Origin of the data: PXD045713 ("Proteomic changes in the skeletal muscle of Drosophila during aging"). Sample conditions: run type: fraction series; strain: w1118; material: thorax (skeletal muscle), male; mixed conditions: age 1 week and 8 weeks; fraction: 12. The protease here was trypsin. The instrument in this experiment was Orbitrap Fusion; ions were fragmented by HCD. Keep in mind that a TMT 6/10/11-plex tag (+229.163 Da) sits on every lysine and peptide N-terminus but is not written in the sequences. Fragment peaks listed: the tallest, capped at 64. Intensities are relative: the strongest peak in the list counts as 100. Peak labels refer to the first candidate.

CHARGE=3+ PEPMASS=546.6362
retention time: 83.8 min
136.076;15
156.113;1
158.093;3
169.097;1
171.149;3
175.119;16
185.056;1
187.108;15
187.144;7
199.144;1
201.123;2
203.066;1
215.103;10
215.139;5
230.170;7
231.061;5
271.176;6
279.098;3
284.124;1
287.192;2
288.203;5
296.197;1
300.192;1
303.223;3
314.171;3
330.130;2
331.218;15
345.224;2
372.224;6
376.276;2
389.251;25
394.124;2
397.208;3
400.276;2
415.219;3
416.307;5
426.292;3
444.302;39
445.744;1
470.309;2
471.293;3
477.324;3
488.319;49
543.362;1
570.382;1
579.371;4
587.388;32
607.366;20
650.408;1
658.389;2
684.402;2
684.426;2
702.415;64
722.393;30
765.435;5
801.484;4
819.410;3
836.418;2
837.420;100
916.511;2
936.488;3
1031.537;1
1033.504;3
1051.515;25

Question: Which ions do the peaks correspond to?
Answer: 175.119 = y1 +R; 288.203 = y2 +I; 389.251 = y3 +T; 488.319 = y4 +V; 587.388 = y5 +V; 702.415 = y6 +D; 801.484 = y7 +V; 916.511 = y8 +D; 1031.537 = y9 +D; 331.218 = b1 +T; 444.302 = b2 +L; 607.366 = b3 +Y; 722.393 = b4 +D; 837.420 = b5 +D; 936.488 = b6 +V; 1051.515 = b7 +D; 158.093 = y1-NH3; 271.176 = y2-NH3; 372.224 = y3-NH3; 470.309 = y4-H2O; 471.293 = y4-NH3; 684.402 = y6-H2O; 426.292 = b2-H2O; 819.410 = b5-H2O; 1033.504 = b7-H2O; 303.223 = a1; 416.307 = a2; 579.371 = a3; 171.149 = internal VV-CO; 187.108 = internal DV-CO; 187.144 = internal TI-CO; 199.144 = internal VV; 201.123 = internal VT; 203.066 = internal DD-CO; 215.103 = internal DV; 215.139 = internal TI; 231.061 = internal DD; 279.098 = internal YD; 300.192 = internal VVT; 314.171 = internal VDV; 330.130 = internal DDV; 394.124 = internal YDD; 415.219 = internal DVVT; 136.076 = imm Y; 230.170 = cleaved tag

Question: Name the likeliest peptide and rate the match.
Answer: {"TLYDDVDVVTIR": "very high"}